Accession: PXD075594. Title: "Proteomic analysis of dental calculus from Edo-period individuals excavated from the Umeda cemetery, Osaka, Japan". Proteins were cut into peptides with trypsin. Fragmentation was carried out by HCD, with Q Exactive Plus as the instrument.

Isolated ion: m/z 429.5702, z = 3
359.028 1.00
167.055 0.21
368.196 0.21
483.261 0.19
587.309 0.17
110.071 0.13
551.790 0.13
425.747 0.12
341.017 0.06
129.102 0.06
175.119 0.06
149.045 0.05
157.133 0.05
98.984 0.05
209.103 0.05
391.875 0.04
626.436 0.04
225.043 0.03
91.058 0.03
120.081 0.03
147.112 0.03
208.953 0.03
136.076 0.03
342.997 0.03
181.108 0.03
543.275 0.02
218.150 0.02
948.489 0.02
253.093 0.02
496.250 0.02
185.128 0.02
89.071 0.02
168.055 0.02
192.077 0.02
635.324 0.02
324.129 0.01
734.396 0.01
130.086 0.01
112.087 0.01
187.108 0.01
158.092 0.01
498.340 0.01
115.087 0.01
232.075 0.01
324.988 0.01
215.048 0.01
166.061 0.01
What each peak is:
  175.119 y(1)
  496.250 y(4)
  425.747 y(7) 2+
  483.261 y(8) 2+
  551.790 y(9) 2+
  368.196 y(9) 3+
  587.309 y(10) 2+
  391.875 y(10) 3+
  185.128 b(2)
  158.092 y(1)-NH3
  635.324 y(5)-NH3
  734.396 y(6)-NH3
  948.489 y(8)-NH3
  543.275 y(9)-NH3 2+
  157.133 a(2)
  324.129 internal AHD
  110.071 imm(H)
  112.087 imm(R-NH3)
  136.076 imm(Y)
Proposed peptide: IAHDVVRSAYR
ID confidence: 99%
Could also be: -
Modifications: none | Formula: C56H91N19O16 | Matched intensity: 40% | Bond coverage: 6 of 10 | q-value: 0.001 | Observed mass: 1285.689 Da | Residues the ladder does not order: V5-R7, S8-Y10